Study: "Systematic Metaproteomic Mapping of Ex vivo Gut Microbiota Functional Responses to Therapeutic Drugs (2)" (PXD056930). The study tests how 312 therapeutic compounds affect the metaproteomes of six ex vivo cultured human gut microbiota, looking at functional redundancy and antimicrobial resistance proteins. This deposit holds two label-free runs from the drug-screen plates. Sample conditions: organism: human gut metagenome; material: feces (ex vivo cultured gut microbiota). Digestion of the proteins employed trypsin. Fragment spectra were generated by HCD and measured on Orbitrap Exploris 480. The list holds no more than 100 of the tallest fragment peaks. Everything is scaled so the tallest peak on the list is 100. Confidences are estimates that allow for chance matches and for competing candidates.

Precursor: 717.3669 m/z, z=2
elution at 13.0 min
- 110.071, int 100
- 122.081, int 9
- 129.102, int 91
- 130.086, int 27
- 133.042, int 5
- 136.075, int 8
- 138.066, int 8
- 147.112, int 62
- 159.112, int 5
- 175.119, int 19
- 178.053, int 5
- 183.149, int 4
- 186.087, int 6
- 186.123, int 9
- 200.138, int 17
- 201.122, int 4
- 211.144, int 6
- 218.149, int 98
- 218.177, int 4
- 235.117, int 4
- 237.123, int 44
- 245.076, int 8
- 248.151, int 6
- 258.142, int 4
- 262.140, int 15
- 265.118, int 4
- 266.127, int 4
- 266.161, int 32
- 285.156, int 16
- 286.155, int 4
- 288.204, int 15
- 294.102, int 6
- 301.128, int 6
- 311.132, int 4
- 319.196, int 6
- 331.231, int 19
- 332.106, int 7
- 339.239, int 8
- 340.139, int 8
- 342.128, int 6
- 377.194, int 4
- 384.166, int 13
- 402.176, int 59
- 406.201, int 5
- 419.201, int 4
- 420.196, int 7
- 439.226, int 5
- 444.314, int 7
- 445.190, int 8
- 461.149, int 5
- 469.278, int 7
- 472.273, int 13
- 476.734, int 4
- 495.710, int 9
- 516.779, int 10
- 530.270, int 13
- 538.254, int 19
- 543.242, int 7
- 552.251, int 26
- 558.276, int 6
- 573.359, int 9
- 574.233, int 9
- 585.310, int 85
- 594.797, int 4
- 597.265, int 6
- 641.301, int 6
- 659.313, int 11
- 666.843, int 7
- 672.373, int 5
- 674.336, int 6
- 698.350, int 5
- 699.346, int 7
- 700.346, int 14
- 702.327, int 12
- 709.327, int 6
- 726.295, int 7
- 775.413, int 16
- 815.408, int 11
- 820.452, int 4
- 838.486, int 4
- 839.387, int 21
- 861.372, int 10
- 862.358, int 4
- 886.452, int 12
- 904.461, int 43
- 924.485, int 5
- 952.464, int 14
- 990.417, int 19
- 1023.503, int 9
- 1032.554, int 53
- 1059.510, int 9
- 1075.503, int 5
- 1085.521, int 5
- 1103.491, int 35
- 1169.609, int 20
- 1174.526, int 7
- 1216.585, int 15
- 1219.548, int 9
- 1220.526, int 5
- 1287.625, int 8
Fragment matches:
y1+ 147.112
y2+ 218.149
y3+ 331.231
y4+ 444.314
y5+ 573.359
y7+ 775.413
y8+ 904.461
y9+ 1032.554
y9++ 516.779
y10+ 1169.609
y10++ 585.310
y11++ 666.843
b2+ 265.118
b3+ 402.176
b4+ 530.270
b5+ 659.313
b7+ 861.372
b8+ 990.417
b8++ 495.710
b9+ 1103.491
b9++ 552.251
b10+ 1216.585
b11+ 1287.625
y1-H2O+ 129.102
y1-NH3+ 130.086
y2-H2O+ 200.138
y2-NH3+ 201.122
y8-H2O+ 886.452
b3-H2O+ 384.166
b5-H2O+ 641.301
b9-H2O++ 543.242
a2+ 237.123
a9+ 1075.503
int(DE) 245.076
int(KE) 258.142
int(HK) 266.161
int(YH) 301.128
int(ESD) 332.106
int(SDEL) 445.190
int(ESDE) 461.149
imm. H 110.071
imm. Y 136.075
Likeliest peptide: TYHKESDELIAK
Confidence: confident
Mods: none
Formula: C63H100N16O22
Monoisotopic mass: 1432.7198 Da
Share of listed intensity explained: 70%
Backbone bonds with an ion: 10 of 11
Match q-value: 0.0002
Order not fixed by the main ion series: S6-D7